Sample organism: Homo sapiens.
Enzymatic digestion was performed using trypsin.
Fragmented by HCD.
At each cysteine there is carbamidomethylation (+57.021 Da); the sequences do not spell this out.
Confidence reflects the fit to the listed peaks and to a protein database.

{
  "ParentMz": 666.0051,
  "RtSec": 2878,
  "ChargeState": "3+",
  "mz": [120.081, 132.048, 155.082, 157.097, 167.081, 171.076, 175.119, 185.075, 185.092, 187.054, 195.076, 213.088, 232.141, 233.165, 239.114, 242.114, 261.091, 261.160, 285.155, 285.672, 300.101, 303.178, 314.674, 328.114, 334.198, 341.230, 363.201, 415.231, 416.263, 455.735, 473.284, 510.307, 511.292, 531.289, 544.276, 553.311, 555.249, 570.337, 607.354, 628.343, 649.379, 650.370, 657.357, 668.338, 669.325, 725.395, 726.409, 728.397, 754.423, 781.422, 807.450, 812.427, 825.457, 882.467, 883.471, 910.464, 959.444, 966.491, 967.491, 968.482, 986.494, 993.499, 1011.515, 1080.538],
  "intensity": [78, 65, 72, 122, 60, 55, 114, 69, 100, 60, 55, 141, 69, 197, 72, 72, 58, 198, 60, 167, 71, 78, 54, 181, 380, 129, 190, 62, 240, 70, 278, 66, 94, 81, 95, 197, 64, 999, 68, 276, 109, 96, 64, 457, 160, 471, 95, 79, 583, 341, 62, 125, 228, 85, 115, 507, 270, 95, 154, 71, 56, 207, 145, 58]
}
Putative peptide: LARPDDLETCASPPGLAGR
ID confidence: 99%
PTMs: only the fixed ones
Formula: C83H138N26O29S
Theoretical neutral mass: 1994.9844 Da
Error: +4.6 ppm
Matched intensity: 59%
Backbone bonds with an ion: 15 of 18
Protein's organism: Homo sapiens
Observed mass: 1994.993 Da
Interpreted peaks:
y1	175.119
y2	232.141
y3	303.178
y4	416.263
y5	473.284
y6	570.337
y6²⁺	285.672
y7²⁺	334.198
y8	754.423
y9	825.457
b3	341.230
b5	553.311
b6	668.338
b7	781.422
b8	910.464
b8²⁺	455.735
b9	1011.515
y9-H2O	807.450
b9-H2O	993.499
a8	882.467
internal PG	155.082
internal SP-CO	157.097
internal SP-H2O	167.081
internal SP	185.092
internal PD	213.088
internal PDD	328.114